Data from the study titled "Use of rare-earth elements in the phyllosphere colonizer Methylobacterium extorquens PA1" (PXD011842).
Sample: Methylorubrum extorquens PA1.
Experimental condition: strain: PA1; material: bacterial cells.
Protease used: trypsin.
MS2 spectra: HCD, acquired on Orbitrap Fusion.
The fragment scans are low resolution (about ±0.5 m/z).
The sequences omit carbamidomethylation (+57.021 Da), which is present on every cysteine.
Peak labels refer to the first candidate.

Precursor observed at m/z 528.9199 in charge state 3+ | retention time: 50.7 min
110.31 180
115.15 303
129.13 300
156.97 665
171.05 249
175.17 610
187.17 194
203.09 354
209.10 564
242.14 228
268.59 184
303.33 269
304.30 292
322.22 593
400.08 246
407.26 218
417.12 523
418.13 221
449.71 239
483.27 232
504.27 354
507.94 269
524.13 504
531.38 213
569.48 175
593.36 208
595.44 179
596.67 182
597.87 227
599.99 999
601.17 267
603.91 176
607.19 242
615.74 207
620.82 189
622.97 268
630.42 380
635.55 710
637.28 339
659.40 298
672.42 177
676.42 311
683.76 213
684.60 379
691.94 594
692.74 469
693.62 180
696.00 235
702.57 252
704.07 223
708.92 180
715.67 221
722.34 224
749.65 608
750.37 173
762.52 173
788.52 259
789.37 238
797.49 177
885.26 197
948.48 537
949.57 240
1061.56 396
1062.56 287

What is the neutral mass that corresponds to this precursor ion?
The calculation (m/z − 1.00728) × 3 returns 1583.738 Da.

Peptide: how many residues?
The peptide has 13 residues.

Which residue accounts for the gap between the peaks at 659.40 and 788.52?
The spacing comes out at 129.12. That corresponds to glutamate (E), residue mass 129.04.

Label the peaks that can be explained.
y1 +R at 175.17; y2 +Q at 303.33; y3 +N at 417.12; y5 +EL at 659.40; y6 +E at 788.52; y7 +C at 948.48; y8 +L at 1061.56; y8 2+ at 531.38; y9 2+ +H at 599.99; y10 2+ +A at 635.55; y11 2+ +L at 691.94; y12 2+ +D at 749.65; b2 +SD at 203.09; b6 at 637.28; b7 +C at 797.49; y7 isotope at 949.57; y8 isotope at 1062.56

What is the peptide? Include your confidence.
SDLAHLCEELNQR (99%)

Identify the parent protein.
Probable septum site-determining protein MinC (minC, A0A1S1P2R4), residues 60 to 72.

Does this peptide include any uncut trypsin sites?
No missed cleavages.

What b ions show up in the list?
b2, b6 and b7.

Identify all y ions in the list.
y1, y2, y3, y5, y6, y7, y8, y9, y10, y11 and y12.